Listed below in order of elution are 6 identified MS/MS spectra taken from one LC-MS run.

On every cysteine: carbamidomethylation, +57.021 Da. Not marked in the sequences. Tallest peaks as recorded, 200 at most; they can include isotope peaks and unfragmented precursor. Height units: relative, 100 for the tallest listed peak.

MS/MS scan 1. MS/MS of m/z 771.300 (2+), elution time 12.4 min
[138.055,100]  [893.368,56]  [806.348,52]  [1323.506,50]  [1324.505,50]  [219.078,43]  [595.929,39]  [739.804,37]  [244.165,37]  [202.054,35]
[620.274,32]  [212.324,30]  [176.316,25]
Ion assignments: y2 244.165, y8 806.348, y9 893.368, y13 1323.506, b2 219.078, y13 M+1 1324.505
Proposed peptides:
1. AM(ox)GDEESGESDSSPK (fairly high)
Precursor neutral mass: 1540.585 Da

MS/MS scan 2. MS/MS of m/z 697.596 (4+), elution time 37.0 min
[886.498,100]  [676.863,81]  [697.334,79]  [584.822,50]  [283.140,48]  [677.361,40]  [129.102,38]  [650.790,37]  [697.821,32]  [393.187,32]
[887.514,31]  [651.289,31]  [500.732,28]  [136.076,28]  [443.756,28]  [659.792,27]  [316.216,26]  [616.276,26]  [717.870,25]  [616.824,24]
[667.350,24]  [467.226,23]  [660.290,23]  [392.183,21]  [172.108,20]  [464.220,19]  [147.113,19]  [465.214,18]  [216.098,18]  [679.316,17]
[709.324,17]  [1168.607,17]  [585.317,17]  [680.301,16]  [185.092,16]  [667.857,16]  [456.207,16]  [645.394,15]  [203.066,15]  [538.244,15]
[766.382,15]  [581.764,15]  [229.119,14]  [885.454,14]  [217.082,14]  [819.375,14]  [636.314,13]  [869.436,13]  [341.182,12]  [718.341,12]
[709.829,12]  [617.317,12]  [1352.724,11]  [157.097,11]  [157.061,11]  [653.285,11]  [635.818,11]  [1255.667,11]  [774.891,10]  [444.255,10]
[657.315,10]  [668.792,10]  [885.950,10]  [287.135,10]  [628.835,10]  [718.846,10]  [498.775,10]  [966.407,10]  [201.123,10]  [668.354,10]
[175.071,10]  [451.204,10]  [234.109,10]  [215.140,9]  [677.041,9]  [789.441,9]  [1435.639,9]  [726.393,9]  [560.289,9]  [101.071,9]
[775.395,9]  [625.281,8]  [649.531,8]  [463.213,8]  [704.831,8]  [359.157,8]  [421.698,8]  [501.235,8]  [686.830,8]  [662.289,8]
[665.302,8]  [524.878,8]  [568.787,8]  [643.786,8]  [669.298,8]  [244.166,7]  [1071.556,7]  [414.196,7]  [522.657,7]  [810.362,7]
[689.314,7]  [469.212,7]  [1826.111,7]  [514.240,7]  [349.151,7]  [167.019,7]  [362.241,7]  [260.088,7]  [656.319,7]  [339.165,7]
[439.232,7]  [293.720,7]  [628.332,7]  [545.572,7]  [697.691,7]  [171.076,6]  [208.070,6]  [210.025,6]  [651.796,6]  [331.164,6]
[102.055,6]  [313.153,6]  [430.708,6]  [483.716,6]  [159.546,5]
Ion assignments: y1 147.113, y3 362.241, y6 645.394, y8 789.441, y9 886.498, y9 2+ 443.756, y12 2+ 584.822, y13 1255.667, y13 2+ 628.332, y14 1352.724, y14 2+ 676.863, y15 2+ 726.393, y19 2+ 885.454, b7 662.289, b9 2+ 430.708, b12 2+ 538.244, b13 2+ 581.764, b14 2+ 625.281, b15 2+ 668.792, b16 1435.639, b16 2+ 718.341, b18 2+ 810.362, y1-H2O 129.102, y10-H2O 2+ 498.775, y15-NH3 2+ 717.870, b9-H2O 2+ 421.698, b10-H2O 2+ 465.214, b11-H2O 2+ 500.732, b14-H2O 2+ 616.276, b15-H2O 2+ 659.792, b16-H2O 2+ 709.324, internal-SAG 216.098, internal-PGQ 283.140, internal-PSPG 339.165, internal-PTSAG 414.196, internal-PSPGQ 467.226, Q immonium 101.071, y9 2+ M+1 444.255, b11-H2O 2+ M+1 501.235, y13 2+ M+1 628.835, b15-H2O 2+ M+1 660.290, b15 2+ M+1 669.298, y14 2+ M+1 677.361, b16-H2O 2+ M+1 709.829, b16 2+ M+1 718.846, y19 2+ M+1 885.950
Proposed peptides:
1. GSHVHSGPTSAGSSSVPSPGQPGSPSVSKK (fairly high)
Precursor neutral mass: 2786.355 Da

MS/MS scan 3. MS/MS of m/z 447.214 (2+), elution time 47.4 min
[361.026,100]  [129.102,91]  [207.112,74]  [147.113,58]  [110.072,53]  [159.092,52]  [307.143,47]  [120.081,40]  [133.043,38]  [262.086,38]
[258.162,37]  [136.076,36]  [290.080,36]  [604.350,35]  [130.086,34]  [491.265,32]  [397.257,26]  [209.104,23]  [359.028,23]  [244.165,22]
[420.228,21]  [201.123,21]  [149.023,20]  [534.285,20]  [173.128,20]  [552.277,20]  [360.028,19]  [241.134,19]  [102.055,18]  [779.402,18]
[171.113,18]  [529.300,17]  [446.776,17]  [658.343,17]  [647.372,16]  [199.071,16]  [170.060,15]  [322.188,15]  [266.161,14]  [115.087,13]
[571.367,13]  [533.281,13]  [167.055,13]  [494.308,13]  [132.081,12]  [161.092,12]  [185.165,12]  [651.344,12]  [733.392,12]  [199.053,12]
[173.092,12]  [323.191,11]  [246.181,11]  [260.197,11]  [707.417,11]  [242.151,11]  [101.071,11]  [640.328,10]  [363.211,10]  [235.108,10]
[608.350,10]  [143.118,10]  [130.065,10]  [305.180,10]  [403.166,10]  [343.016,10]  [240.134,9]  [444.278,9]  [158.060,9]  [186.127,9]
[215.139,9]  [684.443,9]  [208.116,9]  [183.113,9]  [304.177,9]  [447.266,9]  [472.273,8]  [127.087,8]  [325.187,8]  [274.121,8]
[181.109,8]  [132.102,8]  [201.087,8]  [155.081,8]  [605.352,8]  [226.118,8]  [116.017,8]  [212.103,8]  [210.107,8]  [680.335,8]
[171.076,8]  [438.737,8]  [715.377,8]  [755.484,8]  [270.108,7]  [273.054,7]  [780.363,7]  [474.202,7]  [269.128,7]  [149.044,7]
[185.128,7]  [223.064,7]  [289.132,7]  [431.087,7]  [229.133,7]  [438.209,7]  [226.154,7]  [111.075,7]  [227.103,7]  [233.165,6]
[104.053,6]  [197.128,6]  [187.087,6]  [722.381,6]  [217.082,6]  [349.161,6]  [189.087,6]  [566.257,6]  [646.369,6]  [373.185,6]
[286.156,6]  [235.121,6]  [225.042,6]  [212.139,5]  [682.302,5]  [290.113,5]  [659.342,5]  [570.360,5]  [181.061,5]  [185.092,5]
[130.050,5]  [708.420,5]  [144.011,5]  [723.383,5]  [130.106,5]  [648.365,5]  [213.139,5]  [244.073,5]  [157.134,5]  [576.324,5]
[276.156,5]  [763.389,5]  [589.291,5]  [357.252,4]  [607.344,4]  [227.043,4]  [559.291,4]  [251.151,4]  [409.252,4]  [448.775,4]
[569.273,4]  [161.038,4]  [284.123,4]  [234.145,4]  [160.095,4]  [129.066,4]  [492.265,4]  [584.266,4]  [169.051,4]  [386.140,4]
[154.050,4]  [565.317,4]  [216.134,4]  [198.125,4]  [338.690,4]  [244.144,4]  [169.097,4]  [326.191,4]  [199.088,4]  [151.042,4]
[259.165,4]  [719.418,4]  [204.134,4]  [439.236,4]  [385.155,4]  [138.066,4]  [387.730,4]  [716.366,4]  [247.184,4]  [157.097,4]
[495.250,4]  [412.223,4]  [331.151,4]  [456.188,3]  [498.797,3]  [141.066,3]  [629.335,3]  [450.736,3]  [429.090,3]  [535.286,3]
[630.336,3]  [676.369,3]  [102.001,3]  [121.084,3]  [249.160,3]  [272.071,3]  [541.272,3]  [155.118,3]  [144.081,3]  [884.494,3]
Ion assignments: y1 147.113, y2 260.197, y3 420.228, y4 491.265, y5 604.350, y6 733.392, b2 290.080, b3 403.166, b4 474.202, y1-H2O 129.102, y1-NH3 130.086, y6-H2O 715.377, y6-NH3 716.366, b2-H2O 272.071, b3-H2O 385.155, b4-H2O 456.188, a1 133.043, a2 262.086, precursor-H2O 2+ 438.209, E immonium 102.055, y4 M+1 492.265, y5 M+1 605.352
Proposed peptides:
1. CELACIK (high)
Precursor neutral mass: 892.413 Da

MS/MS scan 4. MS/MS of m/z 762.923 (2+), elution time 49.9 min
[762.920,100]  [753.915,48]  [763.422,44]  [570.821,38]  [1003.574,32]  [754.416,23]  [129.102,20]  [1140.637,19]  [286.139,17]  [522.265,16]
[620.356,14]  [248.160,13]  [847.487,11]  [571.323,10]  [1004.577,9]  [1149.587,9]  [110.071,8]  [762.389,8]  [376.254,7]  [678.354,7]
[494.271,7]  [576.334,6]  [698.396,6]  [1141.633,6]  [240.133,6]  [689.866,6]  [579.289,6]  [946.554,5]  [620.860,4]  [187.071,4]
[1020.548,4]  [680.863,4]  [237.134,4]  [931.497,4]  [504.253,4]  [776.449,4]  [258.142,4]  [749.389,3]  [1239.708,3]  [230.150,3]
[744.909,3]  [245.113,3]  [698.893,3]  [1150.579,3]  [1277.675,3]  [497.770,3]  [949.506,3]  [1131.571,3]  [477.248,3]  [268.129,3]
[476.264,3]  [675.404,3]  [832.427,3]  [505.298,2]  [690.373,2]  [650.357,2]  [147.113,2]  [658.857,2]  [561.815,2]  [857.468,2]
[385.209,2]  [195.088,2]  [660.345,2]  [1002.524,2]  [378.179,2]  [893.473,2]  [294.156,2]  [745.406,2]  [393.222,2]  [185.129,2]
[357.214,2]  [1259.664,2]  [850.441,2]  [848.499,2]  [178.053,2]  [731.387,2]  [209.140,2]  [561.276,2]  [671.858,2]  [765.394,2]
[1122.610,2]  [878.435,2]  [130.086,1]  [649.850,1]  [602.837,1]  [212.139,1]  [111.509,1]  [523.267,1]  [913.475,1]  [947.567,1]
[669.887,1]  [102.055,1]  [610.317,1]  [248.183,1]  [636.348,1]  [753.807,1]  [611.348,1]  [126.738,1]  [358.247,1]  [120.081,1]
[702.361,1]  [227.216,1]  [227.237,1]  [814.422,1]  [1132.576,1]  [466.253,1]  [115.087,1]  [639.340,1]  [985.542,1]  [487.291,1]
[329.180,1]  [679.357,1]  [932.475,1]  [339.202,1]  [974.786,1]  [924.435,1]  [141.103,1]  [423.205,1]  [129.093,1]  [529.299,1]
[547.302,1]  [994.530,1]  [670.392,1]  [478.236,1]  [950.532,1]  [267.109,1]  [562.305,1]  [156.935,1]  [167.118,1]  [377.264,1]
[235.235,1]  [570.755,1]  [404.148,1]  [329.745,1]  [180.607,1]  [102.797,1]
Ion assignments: y1 147.113, y2 248.160, y3 376.254, y4 505.298, y5 576.334, y6 675.404, y7 776.449, y8 847.487, y9 946.554, y10 1003.574, y11 1140.637, y11 2+ 570.821, y12 1239.708, y12 2+ 620.356, y13 2+ 669.887, y14 2+ 698.396, b2 187.071, b3 286.139, b4 385.209, b5 522.265, b6 579.289, b7 678.354, b8 749.389, b9 850.441, b10 949.506, b11 1020.548, b12 1149.587, b13 1277.675, b13 2+ 639.340, b14 2+ 689.866, y1-H2O 129.102, y1-NH3 130.086, y2-H2O 230.150, y3-H2O 358.247, y4-H2O 487.291, y11-H2O 1122.610, y11-H2O 2+ 561.815, y11-NH3 2+ 562.305, y12-H2O 2+ 611.348, b3-H2O 268.129, b5-H2O 504.253, b6-H2O 561.276, b7-H2O 660.345, b8-H2O 731.387, b9-H2O 832.427, b10-H2O 931.497, b10-H2O 2+ 466.253, b11-H2O 1002.524, b12-H2O 1131.571, b13-H2O 1259.664, b14-H2O 2+ 680.863, a1 102.055, a3 258.142, a4 357.214, a5 494.271, a7 650.357, precursor-H2O 2+ 753.915, precursor 2+ 762.920, internal-HG 195.088, internal-VH-CO 209.140, internal-VH 237.134, internal-VHG 294.156, internal-AEK 329.180, internal-GVVH 393.222, H immonium 110.071, b5 M+1 523.267, y11 2+ M+1 571.323, y12 2+ M+1 620.860, y13 2+ M+1 670.392, b7 M+1 679.357, b14 2+ M+1 690.373, y14 2+ M+1 698.893, precursor-H2O 2+ M+1 754.416, precursor 2+ M+1 763.422, y10 M+1 1004.577, b12-H2O M+1 1132.576, y11 M+1 1141.633
Proposed peptides:
1. EGVVHGVATVAEKTK (high)
Precursor neutral mass: 1523.831 Da

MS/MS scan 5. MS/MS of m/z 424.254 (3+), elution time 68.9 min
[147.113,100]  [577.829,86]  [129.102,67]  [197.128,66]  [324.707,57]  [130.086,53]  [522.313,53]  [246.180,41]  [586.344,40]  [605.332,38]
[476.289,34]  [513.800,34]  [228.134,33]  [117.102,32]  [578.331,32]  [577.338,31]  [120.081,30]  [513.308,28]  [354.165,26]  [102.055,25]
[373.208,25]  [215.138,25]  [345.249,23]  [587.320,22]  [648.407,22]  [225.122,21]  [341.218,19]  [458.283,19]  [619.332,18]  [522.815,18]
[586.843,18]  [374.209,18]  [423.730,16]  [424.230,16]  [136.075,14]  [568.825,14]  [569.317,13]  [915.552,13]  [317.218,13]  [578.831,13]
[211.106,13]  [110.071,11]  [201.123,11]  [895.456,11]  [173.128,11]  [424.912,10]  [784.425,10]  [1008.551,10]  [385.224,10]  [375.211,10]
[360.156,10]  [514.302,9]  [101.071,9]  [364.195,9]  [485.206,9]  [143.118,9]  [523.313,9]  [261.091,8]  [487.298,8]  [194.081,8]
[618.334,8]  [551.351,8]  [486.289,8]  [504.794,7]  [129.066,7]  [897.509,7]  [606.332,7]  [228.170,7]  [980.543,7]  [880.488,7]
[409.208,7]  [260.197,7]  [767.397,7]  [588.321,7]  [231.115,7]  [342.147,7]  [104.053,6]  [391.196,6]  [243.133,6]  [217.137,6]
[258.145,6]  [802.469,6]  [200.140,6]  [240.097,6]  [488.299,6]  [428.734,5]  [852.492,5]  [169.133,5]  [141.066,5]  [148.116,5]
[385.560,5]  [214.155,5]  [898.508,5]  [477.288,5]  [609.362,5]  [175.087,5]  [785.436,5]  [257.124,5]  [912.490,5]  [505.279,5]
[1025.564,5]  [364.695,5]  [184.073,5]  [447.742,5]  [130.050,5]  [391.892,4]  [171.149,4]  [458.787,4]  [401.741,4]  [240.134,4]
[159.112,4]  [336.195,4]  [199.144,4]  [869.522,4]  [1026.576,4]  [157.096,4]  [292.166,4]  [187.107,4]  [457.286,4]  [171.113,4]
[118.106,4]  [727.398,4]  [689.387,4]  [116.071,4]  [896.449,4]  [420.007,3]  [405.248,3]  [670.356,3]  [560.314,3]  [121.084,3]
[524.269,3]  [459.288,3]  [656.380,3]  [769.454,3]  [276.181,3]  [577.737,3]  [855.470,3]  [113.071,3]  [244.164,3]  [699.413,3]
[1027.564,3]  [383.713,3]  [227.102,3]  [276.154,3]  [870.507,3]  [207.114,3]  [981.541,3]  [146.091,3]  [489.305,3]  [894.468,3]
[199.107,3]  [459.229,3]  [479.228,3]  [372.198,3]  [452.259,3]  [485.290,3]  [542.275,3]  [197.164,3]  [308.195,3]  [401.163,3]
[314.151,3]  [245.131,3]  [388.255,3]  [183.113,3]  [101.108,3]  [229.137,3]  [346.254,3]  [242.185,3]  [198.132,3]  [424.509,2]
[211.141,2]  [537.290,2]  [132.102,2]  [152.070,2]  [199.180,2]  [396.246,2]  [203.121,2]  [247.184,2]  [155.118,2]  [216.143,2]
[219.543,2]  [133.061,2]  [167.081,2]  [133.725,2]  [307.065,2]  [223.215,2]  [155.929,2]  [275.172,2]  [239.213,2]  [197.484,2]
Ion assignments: y1 147.113, y2 260.197, y3 317.218, y3 2+ 159.112, y7 802.469, y7 2+ 401.741, y8 915.552, y8 2+ 458.283, y9 2+ 522.313, y10 2+ 586.344, b2 228.134, y1-H2O 129.102, y1-NH3 130.086, y2-H2O 242.185, y9-H2O 2+ 513.308, y9-NH3 2+ 513.800, y10-H2O 2+ 577.338, y10-NH3 2+ 577.829, b2-NH3 211.106, a2 200.140, internal-SIG-H2O 240.134, internal-SIG 258.145, Q immonium 101.071, K immonium 101.108, E immonium 102.055, y1 M+1 148.116, b2 M+1 229.137, y8 2+ M+1 458.787, y8 2+ M+2 459.288, y9-NH3 2+ M+1 514.302, y9 2+ M+1 522.815, y9 2+ M+2 523.313, y10-NH3 2+ M+1 578.331, y10-NH3 2+ M+2 578.831, y10 2+ M+1 586.843
Proposed peptides:
1. VQQLERSIGLK (high)
Precursor neutral mass: 1269.740 Da

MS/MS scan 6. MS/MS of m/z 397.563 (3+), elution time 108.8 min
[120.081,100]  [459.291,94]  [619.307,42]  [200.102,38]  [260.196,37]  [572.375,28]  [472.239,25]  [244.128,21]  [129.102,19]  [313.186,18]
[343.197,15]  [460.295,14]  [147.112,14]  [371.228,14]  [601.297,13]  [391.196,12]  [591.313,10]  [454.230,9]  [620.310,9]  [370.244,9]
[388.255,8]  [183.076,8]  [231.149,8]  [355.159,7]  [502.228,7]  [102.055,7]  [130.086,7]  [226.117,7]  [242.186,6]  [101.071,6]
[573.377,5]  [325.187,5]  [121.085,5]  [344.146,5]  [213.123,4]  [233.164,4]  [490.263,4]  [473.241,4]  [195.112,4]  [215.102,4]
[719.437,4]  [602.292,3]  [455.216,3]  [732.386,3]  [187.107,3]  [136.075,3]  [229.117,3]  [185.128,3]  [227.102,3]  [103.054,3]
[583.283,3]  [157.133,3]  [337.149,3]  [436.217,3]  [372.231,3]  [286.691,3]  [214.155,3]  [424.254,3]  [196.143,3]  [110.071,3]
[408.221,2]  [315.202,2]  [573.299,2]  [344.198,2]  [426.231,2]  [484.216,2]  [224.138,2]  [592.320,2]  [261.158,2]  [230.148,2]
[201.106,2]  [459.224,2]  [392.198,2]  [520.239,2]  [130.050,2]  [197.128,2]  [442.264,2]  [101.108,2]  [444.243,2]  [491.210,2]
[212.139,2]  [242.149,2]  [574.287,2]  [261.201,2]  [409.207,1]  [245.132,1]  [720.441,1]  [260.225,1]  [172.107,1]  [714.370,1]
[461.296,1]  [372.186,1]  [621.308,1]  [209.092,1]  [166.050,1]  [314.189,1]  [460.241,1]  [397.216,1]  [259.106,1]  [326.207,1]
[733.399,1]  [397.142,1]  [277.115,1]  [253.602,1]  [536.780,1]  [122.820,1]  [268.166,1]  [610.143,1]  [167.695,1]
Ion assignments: y1 147.112, y2 260.196, y3 388.255, y4 459.291, y4 2+ 230.148, y5 572.375, y5 2+ 286.691, y6 719.437, b2 244.128, b3 343.197, b4 472.239, b5 619.307, b6 732.386, y1-H2O 129.102, y1-NH3 130.086, y2-H2O 242.186, y3-H2O 370.244, y3-NH3 371.228, y4-NH3 442.264, b2-H2O 226.117, b2-NH3 227.102, b3-H2O 325.187, b4-H2O 454.230, b4-NH3 455.216, b5-H2O 601.297, a1 101.108, a3 315.202, a4 444.243, a5 591.313, internal-LA-CO 157.133, internal-AQ-CO 172.107, internal-LA 185.128, internal-DV-CO 187.107, internal-AQ 200.102, internal-QL-CO 214.155, internal-DV 215.102, internal-VE 229.117, internal-FL-CO 233.164, internal-QL 242.149, internal-EF-H2O 259.106, internal-FL 261.158, internal-EF 277.115, internal-LAQ 313.186, internal-DVE 344.146, internal-DVEF 491.210, Q immonium 101.071, E immonium 102.055, F immonium 120.081, F immonium M+1 121.085, internal-AQ M+1 201.106, b2 M+1 245.132, y2 M+1 261.201, internal-LAQ M+1 314.189, b3 M+1 344.198, y3-NH3 M+1 372.231, y4 M+1 460.295, y4 M+2 461.296, b4 M+1 473.241, y5 M+1 573.377, a5 M+1 592.320, b5 M+1 620.310, b5 M+2 621.308, y6 M+1 720.441
Proposed peptides:
1. KDVEFLAQLK (high)
Precursor neutral mass: 1189.667 Da

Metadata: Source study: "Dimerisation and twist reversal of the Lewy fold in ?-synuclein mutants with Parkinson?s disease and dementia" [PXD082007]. Species: Homo sapiens. Recorded for this sample: material: brain; extract: sarkosyl-insoluble fraction; method: label-free LC-MS/MS, Q Exactive Plus. The proteins were cleaved with trypsin. Precursor fragmentation: HCD.